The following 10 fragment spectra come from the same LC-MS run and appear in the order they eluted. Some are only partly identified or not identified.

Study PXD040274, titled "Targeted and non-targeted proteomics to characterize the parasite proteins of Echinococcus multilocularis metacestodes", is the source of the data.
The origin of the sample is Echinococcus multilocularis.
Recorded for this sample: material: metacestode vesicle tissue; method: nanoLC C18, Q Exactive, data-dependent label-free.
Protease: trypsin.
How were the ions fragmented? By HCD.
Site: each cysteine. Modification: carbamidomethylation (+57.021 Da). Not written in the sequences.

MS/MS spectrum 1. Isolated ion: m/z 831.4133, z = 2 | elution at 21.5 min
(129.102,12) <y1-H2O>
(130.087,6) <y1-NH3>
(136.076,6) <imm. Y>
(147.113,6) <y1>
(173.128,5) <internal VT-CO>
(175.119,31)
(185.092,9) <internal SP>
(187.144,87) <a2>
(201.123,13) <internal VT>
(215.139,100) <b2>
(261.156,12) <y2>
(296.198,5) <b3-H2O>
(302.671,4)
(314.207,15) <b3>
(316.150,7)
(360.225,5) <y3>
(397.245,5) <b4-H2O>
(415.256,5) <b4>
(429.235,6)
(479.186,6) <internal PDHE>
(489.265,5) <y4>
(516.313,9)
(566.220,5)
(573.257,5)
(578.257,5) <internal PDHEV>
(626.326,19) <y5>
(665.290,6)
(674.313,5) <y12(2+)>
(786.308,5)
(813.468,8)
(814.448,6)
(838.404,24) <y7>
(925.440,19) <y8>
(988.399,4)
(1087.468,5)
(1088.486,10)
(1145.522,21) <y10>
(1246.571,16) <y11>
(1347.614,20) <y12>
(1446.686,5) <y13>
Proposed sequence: TLVTTGYSPDHEVNK with an M+1 precursor (99%)
Modifications: none
Formula: C72H113N19O26
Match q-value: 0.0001
Observed mass: 1660.812 Da (M+1 peak)

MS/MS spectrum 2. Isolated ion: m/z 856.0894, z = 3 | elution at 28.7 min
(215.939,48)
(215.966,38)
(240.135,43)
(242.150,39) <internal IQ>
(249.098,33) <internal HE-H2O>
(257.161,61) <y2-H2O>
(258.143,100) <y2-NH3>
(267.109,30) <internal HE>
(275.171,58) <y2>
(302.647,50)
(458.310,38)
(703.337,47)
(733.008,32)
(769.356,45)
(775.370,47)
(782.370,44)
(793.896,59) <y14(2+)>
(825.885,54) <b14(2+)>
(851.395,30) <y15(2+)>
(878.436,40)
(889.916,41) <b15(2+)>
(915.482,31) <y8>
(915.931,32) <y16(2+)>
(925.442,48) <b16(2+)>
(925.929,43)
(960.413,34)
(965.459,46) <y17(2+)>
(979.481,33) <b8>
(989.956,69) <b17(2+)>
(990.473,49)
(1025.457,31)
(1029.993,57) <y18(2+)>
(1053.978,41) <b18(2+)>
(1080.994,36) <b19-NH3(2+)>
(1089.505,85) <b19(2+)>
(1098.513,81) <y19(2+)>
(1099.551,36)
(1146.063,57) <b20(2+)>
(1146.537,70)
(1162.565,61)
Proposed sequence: KIQHEVEDAEERADQAEQALQK with an M+1 precursor (99%)
Modifications: none
Formula: C106H173N33O41
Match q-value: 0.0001
Observed mass: 2565.246 Da (M+1 peak)

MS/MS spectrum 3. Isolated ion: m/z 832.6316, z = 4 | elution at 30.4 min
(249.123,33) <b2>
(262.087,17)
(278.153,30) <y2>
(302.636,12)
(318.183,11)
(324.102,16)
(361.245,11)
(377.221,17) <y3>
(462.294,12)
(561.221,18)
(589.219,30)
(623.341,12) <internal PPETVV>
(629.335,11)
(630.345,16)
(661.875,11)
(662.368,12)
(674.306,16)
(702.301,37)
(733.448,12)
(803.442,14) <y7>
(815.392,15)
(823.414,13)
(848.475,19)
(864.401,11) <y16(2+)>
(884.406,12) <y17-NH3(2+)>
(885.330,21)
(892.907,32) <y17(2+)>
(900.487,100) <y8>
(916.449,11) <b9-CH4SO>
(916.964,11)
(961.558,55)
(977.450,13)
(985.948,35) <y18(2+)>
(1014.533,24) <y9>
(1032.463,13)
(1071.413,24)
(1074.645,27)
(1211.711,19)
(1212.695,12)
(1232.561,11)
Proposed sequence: TFNM[+15.9949]KPGSTCTIWGSDSDATHNPPETVVMK with an M+3 precursor (85%); alternatively anything else (15%)
Modifications: oxidation on M4
Formula: C141H218N38O49S3
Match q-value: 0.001
Observed mass: 3326.497 Da (M+3 peak)

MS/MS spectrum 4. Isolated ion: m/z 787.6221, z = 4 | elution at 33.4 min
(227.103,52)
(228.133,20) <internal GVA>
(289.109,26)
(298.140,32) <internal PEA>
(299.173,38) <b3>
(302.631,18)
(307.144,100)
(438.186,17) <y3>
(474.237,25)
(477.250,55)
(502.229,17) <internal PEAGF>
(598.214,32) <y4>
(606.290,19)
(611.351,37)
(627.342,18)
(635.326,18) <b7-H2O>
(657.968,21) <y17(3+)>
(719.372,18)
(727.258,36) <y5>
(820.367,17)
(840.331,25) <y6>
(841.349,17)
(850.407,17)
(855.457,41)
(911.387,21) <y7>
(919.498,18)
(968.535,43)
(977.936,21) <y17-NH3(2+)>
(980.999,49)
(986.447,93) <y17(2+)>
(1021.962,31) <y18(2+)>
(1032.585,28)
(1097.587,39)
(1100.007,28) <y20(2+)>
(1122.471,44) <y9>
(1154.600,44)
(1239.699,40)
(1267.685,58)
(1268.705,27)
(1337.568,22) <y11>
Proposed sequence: AINPEAGFFGVAPGTNHKTNPNALECCMK with an M+2 precursor (90%)
Modifications: only the fixed ones
Formula: C135H209N39O42S3
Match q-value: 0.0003
Observed mass: 3146.459 Da (M+2 peak)

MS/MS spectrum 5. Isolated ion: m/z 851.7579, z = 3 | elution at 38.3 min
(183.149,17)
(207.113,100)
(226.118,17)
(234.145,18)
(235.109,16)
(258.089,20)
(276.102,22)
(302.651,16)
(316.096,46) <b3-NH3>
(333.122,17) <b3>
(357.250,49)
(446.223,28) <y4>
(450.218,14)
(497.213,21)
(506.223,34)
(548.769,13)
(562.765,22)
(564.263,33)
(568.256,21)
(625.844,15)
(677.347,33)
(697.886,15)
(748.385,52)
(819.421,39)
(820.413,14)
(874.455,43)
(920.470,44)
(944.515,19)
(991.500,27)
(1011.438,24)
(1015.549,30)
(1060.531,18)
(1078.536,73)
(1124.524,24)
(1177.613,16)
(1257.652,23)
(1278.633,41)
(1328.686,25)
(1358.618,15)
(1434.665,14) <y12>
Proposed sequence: QGM[+15.9949]LPLTFVNPEDYDKIQPSDK with an M+2 precursor (55%); alternatively anything else (45%)
Observed mass: 2552.252 Da (M+2 peak)

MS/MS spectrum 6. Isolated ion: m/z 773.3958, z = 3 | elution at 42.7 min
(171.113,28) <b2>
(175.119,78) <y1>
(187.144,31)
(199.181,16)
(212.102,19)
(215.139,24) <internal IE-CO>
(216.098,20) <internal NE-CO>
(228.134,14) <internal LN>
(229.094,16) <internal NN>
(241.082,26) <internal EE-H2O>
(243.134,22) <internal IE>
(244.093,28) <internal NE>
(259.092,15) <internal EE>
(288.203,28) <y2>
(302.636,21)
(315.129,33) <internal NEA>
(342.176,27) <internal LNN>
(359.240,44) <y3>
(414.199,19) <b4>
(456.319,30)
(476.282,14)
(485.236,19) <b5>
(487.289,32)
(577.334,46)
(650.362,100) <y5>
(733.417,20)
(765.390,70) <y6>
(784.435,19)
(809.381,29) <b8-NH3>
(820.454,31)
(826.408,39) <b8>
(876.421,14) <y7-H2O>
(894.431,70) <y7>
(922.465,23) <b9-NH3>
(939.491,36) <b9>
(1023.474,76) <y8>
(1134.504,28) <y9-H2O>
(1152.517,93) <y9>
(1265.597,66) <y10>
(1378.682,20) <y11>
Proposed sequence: AVNEALNNLLIEEEDYQALR with an M+1 precursor (99%)
Modifications: none
Formula: C100H161N27O36
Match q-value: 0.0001
Observed mass: 2317.166 Da (M+1 peak)

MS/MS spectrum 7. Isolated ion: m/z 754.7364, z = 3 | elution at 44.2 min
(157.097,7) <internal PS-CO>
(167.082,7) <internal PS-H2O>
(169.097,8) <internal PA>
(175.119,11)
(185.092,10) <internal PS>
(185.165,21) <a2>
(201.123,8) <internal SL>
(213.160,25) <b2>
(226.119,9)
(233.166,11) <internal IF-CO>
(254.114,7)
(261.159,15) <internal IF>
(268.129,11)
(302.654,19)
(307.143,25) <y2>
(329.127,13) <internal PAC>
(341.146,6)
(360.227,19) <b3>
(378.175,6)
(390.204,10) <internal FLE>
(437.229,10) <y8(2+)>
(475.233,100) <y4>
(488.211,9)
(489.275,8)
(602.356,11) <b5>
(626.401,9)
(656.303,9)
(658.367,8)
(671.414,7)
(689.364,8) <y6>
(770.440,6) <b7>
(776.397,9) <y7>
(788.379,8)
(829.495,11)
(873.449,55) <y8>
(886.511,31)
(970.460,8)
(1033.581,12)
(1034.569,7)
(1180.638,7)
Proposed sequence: VIFLEPAPSSFSLPSTIPACK with an M+1 precursor (99%)
Modifications: only the fixed ones
Formula: C105H165N23O30S
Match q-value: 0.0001
Observed mass: 2261.187 Da (M+1 peak)

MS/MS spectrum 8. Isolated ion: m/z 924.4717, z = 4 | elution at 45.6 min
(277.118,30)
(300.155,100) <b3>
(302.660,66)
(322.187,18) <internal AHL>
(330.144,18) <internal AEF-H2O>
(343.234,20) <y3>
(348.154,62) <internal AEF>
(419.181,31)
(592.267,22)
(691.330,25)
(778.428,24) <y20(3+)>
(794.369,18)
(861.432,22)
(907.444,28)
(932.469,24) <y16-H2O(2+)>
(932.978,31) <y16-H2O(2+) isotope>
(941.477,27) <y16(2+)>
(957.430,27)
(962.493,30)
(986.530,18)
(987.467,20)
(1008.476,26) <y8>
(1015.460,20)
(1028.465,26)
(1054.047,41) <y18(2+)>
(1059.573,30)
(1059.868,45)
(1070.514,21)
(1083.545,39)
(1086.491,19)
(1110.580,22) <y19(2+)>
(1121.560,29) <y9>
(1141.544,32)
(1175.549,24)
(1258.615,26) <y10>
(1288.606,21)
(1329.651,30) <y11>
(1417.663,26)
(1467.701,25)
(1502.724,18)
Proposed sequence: VAEFAYEEDVAHLIPKPENLVAHIQDQMYVPK with an M+1 precursor (90%)
Modifications: none
Formula: C169H257N41O50S
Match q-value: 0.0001
Observed mass: 3693.858 Da (M+1 peak)

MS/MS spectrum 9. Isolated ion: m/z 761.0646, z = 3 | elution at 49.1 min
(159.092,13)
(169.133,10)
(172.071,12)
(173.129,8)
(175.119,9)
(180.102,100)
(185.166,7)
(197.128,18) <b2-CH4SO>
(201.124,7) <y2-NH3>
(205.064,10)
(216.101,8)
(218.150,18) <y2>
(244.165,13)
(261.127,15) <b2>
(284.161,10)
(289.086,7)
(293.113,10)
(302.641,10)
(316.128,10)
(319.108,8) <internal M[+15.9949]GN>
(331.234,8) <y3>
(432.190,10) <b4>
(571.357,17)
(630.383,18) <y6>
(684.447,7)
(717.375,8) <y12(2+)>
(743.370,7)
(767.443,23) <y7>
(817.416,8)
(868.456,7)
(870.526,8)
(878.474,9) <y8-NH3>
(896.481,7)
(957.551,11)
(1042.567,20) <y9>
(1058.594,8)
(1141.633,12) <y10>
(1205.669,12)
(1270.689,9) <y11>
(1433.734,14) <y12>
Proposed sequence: LM[+15.9949]GNLSTLYEVFQHGLEIAK with an M+2 precursor (99%)
Modifications: oxidation on M2
Formula: C103H163N25O31S
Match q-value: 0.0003
Observed mass: 2280.172 Da (M+2 peak)

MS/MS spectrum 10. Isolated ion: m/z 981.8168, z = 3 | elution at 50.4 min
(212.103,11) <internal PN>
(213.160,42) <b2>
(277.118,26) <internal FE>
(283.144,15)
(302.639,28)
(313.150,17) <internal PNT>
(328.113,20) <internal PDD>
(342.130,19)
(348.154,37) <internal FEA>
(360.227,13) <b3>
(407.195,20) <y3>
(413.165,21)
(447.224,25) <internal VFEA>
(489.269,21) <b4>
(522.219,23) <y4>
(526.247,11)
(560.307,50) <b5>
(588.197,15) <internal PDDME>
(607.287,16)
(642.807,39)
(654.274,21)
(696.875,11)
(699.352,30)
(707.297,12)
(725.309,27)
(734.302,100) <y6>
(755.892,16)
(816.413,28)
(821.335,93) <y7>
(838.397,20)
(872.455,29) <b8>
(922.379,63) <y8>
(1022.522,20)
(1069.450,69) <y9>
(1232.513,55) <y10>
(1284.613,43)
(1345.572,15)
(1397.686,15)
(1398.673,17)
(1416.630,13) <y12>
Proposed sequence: IVFEAPNTP[+15.9949]EDAILALYFTSPDDMEK with an M+1 precursor (80%); alternatively IVFEAP[+15.9949]NTPEDAILALYFTSPDDMEK with an M+1 precursor (5%); alternatively anything else (15%)
Observed mass: 2942.429 Da (M+1 peak)